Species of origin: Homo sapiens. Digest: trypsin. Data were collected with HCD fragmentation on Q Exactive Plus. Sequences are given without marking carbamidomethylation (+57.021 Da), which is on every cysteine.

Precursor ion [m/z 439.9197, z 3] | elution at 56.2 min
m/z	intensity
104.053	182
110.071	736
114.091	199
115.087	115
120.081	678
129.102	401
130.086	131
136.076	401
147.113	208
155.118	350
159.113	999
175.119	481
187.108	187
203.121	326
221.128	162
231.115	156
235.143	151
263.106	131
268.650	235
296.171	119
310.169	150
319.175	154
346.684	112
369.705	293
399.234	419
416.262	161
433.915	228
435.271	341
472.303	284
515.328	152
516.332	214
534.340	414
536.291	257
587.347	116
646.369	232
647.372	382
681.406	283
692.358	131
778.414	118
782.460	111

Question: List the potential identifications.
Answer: RLEHTFVFLR
Est. probability: 99%

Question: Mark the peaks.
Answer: imm H 110.071, imm F 120.081, y1 175.119, b4^2+ 268.650, b5-H2O^2+ 310.169, b5^2+ 319.175, b3 399.234, p-H2O^3+ 433.915, y3 435.271, y4-H2O 516.332, y4 534.340, b4 536.291, y5 681.406, y6 782.460